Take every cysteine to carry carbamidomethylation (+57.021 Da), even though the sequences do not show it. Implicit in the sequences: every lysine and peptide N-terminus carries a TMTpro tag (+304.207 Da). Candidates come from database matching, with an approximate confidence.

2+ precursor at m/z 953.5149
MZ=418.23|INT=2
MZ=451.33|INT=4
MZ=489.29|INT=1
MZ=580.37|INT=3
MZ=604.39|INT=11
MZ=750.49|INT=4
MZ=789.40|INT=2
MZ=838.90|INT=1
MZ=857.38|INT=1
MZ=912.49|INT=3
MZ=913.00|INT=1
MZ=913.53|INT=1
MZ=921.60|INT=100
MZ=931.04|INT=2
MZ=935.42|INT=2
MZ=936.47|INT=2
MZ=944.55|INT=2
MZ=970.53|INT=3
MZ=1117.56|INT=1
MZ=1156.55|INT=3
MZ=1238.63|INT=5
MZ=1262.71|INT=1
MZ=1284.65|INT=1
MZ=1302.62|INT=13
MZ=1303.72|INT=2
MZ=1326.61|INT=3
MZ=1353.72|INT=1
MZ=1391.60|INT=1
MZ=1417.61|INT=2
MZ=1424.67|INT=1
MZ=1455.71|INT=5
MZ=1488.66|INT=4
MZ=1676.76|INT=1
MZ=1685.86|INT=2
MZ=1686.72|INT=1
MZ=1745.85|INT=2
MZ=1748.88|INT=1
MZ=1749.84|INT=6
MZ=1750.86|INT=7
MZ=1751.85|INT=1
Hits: {"LADGQM[+15.9949]GYGLEK": "99%"}
Matched intensity: 30%; Measured neutral mass: 1905.015 Da; Order not shown by the fragments: G4-Q5, G7-Y8, G9-L10
Identified fragments: 451.33 is y1 +K, 580.37 is y2 +E, 750.49 is y4 +GL, 970.53 is y6 +GY, 1302.62 is y9 +GQM[+15.9949], 1488.66 is y11 +AD, 418.23 is b1 +L, 489.29 is b2 +A, 604.39 is b3 +D, 789.40 is b5 +GQ, 936.47 is b6 +M[+15.9949], 1156.55 is b8 +GY, 1326.61 is b10 +GL, 1455.71 is b11 +E, 1284.65 is y9-H2O, 1303.72 is y9 isotope

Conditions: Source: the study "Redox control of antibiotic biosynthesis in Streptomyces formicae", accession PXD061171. This one is from Streptomyces formicae. Sample details: material: whole-cell biomass; medium: SFM agar; time: 5 days growth. Protease for the digest: trypsin. These are CID spectra acquired on Orbitrap Eclipse. Low-resolution MS/MS; allow 0.5 m/z on fragment masses.